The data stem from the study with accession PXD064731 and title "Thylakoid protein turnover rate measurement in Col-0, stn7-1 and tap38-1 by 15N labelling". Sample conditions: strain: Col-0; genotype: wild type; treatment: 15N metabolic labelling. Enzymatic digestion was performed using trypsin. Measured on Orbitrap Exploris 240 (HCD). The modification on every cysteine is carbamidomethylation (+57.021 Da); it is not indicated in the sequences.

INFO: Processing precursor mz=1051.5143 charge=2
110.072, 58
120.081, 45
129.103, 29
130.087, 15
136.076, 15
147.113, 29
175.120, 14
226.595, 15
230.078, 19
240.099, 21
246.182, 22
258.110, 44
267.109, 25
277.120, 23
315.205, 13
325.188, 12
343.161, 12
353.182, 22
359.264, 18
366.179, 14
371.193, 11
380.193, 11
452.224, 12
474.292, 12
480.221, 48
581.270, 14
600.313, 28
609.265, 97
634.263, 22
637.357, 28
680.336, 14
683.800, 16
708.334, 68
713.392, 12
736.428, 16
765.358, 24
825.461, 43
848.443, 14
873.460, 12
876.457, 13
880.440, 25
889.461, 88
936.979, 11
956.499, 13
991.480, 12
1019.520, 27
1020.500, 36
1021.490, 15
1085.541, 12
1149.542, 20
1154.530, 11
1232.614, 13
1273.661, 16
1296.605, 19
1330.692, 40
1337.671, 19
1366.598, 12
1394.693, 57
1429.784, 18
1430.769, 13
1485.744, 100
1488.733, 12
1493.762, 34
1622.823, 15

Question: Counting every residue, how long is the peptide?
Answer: Length: 18 residues.

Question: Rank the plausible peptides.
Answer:
#1 NDIHEVGPM(ox)EEVVYDLVK | 99%

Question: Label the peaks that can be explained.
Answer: 110.072 (H immonium), 129.103 (y1-H2O), 130.087 (y1-NH3), 136.076 (Y immonium), 147.113 (y1), 230.078 (b2), 246.182 (y2), 267.109 (HE internal), 343.161 (b3), 359.264 (y3), 366.179 (DIH internal), 380.193 (IHE internal), 452.224 (a4), 474.292 (y4), 480.221 (b4), 581.270 (a5), 609.265 (b5), 634.263 (b11++), 637.357 (y5), 680.336 (a6), 683.800 (b12++), 708.334 (b6), 736.428 (y6), 765.358 (b7), 880.440 (y15++), 936.979 (y16++), 1019.520 (precursor-CH4SO++), 1330.692 (y12-CH4SO), 1337.671 (y11), 1366.598 (b12), 1394.693 (y12), 1493.762 (y13)